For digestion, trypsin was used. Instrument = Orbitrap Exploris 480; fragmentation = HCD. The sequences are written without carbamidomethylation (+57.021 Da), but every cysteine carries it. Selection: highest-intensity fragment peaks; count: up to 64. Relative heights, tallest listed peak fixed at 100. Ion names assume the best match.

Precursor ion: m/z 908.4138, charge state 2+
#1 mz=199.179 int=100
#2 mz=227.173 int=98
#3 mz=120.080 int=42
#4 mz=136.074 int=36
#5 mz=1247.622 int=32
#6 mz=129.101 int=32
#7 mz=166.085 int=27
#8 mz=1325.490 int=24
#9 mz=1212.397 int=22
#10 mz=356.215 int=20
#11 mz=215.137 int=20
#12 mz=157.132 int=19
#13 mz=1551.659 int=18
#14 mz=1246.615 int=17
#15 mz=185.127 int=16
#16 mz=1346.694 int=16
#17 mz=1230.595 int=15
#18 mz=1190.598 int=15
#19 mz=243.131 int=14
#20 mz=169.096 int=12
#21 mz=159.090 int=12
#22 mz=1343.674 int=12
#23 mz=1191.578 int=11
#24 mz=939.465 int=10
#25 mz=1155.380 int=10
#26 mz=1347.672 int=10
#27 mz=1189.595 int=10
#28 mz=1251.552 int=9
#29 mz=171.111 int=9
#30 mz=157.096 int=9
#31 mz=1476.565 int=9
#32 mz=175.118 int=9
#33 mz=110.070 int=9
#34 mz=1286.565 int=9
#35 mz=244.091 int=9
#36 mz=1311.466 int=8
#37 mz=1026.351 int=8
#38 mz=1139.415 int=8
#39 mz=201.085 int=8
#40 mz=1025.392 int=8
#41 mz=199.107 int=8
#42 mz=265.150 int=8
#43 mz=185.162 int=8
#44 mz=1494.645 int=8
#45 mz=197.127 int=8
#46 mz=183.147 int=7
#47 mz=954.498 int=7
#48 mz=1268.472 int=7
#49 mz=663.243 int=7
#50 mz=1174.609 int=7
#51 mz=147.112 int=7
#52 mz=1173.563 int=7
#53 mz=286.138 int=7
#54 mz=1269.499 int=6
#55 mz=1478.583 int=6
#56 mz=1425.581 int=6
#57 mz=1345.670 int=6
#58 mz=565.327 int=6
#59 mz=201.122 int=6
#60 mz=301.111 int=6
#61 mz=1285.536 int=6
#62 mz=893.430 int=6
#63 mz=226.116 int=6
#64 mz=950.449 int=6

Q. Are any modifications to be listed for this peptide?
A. No reportable modification.

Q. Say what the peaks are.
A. {"166.09": "y1+ +F", "265.15": "y2+ +V", "1476.57": "y13+", "227.17": "b2+ +LL", "893.43": "b8+", "950.45": "b9+ +G", "1251.55": "b11+ +WD", "1494.65": "b13+ +NE", "1551.66": "b14+ +G", "199.18": "a2+", "286.14": "IGD internal", "301.11": "NEG internal", "110.07": "imm(H)", "120.08": "imm(F)", "159.09": "imm(W)"}

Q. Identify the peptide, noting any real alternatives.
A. LLIGDDEHGWDNEGVF
Estimated confidence: very high

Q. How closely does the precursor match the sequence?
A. The m/z calculates to 908.4128, so the error is +1.0 ppm.

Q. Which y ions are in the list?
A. y1, y2 and y13.